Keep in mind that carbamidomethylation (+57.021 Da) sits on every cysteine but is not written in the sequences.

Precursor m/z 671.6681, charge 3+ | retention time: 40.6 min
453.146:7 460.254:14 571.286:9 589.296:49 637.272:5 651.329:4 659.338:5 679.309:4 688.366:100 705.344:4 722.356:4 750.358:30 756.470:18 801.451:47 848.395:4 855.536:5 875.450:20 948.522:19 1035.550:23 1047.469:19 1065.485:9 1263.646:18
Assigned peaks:
460.254  y(5)
589.296  y(6)
688.366  y(7)
801.451  y(8)
948.522  y(9)
1035.550  y(10)
1263.646  y(12)
679.309  b(5)
750.358  b(6)
1065.485  b(9)
571.286  y(6)-H2O
659.338  y(13)-NH3++
1047.469  b(9)-H2O
722.356  a(6)
453.146  int YEC
Top candidate: LLYECAPMSFIVEQAGGK
P(correct): 90%
Also possible: none
Matched intensity: 85%; Bonds covered: 8 of 17; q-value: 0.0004; Neutral mass: 2011.982 Da; Order not fixed by the main ion series: L1-C5, P7-M8, Q14-K18

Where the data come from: The sample analysed here came from Arabidopsis thaliana. Experimental condition: strain: Col-0; time: 2.5 weeks growth; medium: soil, 16 hour photoperiod. The proteins were cleaved with trypsin. Analysis was carried out on Q Exactive.